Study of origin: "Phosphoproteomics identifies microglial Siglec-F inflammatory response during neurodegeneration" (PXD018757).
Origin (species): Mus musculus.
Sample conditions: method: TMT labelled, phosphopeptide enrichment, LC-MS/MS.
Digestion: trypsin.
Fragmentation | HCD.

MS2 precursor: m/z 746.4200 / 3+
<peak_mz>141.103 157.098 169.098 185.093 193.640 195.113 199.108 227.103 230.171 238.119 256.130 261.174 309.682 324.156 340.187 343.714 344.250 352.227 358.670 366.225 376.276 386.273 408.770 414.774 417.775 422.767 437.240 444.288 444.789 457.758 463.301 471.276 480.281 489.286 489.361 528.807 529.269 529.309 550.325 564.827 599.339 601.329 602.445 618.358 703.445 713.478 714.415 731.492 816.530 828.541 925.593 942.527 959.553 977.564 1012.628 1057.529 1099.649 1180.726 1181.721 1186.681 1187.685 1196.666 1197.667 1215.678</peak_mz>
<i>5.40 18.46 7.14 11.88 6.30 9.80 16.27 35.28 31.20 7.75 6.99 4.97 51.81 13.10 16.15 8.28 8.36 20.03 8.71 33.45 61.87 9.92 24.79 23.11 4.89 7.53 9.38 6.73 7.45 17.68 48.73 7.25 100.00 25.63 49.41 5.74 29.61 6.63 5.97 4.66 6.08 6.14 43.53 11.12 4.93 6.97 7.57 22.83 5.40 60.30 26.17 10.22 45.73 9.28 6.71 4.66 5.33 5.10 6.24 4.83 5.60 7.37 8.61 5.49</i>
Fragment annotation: [(376.276, "y1"), (489.361, "y2"), (602.445, "y3"), (731.492, "y4"), (828.541, "y5"), (414.774, "y5^2"), (925.593, "y6"), (463.301, "y6^2"), (1012.628, "y7"), (1180.726, "y9"), (386.273, "b1"), (193.640, "b1^2"), (358.670, "b3^2"), (1057.529, "b6"), (529.269, "b6^2"), (713.478, "y4-18"), (618.358, "b3-98"), (309.682, "b3-98^2"), (366.225, "b4-98^2"), (422.767, "b5-98^2"), (959.553, "b6-98"), (480.281, "b6-98^2"), (528.807, "b7-98^2"), (141.103, "internal PA-28"), (157.098, "internal SP-28"), (169.098, "internal PA"), (185.093, "internal SP"), (195.113, "internal PP"), (199.108, "internal PE-28"), (227.103, "internal PE"), (238.119, "internal PAS-18"), (256.130, "internal PAS"), (324.156, "internal PPE"), (340.187, "internal PEL"), (437.240, "internal PPEL"), (550.325, "internal PPELL"), (230.171, "whole tag"), (529.309, "b7-98^2 13C"), (1181.721, "y9 13C")]
Peptide call: (+229.16)-RYS(+79.97)LIDPASPPELLK(+229.16) (prob. 99%)
Mods: a TMT 6/10/11-plex tag on the N-terminus, phosphorylation on S3 and a TMT 6/10/11-plex tag on K15
Elemental formula: C94[13C]8H168N21[15N]2O30P
Monoisotopic mass: 2236.2274 Da
Mass error: +4.8 ppm
Intensity explained: 79%
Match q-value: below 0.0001
Precursor neutral mass: 2236.238 Da
Stretches of unproven order: Y2-S3, L4-D6, P7-A8